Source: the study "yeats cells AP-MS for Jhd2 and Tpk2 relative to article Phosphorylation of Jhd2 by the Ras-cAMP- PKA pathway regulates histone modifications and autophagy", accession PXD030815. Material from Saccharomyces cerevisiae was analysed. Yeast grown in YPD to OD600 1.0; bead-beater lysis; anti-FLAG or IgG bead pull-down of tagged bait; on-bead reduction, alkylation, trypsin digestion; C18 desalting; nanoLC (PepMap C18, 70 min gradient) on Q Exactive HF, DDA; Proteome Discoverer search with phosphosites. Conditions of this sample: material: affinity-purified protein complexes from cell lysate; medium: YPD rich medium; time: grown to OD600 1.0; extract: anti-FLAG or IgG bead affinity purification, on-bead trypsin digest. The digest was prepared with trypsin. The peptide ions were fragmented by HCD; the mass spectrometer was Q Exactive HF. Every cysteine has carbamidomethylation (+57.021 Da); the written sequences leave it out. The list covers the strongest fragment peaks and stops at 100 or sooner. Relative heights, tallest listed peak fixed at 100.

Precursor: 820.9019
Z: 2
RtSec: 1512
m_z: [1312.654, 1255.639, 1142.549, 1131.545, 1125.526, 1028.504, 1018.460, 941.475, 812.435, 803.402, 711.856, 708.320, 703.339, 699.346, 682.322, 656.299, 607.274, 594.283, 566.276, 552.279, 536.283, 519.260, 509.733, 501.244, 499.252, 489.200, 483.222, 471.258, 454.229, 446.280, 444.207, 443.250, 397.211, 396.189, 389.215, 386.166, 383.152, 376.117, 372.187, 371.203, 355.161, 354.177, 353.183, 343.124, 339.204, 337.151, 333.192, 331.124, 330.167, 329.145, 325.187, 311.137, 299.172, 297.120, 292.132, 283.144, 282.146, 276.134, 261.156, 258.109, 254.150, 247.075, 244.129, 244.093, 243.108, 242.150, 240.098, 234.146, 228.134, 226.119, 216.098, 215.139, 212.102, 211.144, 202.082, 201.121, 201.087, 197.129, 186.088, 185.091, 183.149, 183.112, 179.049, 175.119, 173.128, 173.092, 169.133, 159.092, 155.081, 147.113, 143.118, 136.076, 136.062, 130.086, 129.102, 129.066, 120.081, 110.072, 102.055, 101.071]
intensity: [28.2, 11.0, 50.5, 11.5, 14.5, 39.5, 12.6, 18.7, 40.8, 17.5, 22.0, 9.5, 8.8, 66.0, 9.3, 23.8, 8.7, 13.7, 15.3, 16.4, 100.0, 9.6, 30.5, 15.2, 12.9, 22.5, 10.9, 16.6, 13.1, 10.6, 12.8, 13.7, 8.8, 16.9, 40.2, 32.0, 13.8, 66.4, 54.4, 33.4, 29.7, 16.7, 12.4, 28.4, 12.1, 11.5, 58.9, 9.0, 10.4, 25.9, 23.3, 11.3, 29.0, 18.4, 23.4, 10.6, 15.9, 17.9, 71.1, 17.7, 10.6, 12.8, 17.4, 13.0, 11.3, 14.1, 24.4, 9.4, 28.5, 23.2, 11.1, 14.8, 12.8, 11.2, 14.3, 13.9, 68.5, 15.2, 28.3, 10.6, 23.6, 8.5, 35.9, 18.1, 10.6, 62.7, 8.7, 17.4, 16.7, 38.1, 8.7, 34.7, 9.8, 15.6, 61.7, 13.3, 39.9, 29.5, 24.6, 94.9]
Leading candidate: AEQGLNSELYFQNK (prob. 99%)
Mods: none
Error: +3.1 ppm
Intensity explained: 53%
Bond coverage: 12 of 13
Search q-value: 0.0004
From protein: Eukaryotic translation initiation factor 5B (FUN12, P39730)
Protein positions: 573-586
Taxon: Saccharomyces cerevisiae
Order not fixed by the main ion series: A1-E2
Assigned peaks:
* 536.28 = y4
* 101.07 = Imm-Q
* 261.16 = y2
* 201.09 = b2
* 699.35 = y5
* 173.09 = a2
* 129.10 = y1-H2O
* 372.19 = y3-NH3
* 1142.55 = y9
* 812.44 = y6
* 389.22 = y3
* 120.08 = Imm-F
* 1028.50 = y8
* 147.11 = y1
* 136.08 = Imm-Y
* 371.20 = y3-H2O
* 386.17 = b4
* 299.17 = internal-QGL
* 1312.65 = y11
* 329.15 = b3
* 102.06 = Imm-E
* 711.86 = y12-H2O++
* 941.48 = y7
* 244.13 = y2-NH3
* 471.26 = a5
* 552.28 = internal-LYFQ
* 130.09 = y1-NH3
* 1125.53 = y9-NH3
* 499.25 = b5
* 444.21 = internal-LNSE
* 311.14 = b3-H2O
* 1255.64 = y10
* 330.17 = internal-SEL
* 519.26 = y4-NH3
* 682.32 = b7-H2O
* 331.12 = internal-NSE